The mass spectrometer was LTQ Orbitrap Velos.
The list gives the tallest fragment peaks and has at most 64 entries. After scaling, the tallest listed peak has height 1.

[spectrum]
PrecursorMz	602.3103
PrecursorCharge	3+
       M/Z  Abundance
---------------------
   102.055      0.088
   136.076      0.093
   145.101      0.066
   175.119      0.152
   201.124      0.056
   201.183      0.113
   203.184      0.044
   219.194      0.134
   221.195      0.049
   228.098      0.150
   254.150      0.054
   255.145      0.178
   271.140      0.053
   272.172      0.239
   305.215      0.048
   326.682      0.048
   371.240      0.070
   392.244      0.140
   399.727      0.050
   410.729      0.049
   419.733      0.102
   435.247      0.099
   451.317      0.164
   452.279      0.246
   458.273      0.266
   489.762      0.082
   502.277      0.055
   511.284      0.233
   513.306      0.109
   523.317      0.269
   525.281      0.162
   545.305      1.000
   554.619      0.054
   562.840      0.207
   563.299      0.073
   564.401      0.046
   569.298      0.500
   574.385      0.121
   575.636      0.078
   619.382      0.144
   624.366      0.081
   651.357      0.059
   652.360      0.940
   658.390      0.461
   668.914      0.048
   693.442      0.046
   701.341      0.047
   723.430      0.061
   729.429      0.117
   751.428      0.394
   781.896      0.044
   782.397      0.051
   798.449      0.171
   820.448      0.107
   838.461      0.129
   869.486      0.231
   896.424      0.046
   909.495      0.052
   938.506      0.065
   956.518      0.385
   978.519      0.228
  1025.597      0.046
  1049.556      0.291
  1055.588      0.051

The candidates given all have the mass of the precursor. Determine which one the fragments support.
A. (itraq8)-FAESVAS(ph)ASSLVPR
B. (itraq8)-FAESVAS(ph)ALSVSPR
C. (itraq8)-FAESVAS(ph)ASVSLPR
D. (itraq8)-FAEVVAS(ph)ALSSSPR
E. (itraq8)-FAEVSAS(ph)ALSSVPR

E, which is (itraq8)-FAEVSAS(ph)ALSSVPR.

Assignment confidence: 99%
Labelled peaks:
y5 545.305
b3 652.360
y6 658.390
b4 751.428
y10-H3PO4 956.518
b8-H3PO4 1049.556
b2 523.317
y4 458.273
b1 452.279
y2 272.172
y9-H3PO4 869.486
b7-H3PO4 978.519
y2-NH3 255.145
y8-H3PO4 798.449
y1 175.119
b5 838.461
y7 729.429
b5-H2O 820.448
y9-H3PO4^2 435.247
E immonium 102.055
a3 624.366
y3 371.240
a4 723.430
LS internal 201.124
b6 909.495
y11-H3PO4 1055.588
y8-H3PO4^2 399.727
intact tag 305.215
y8 896.424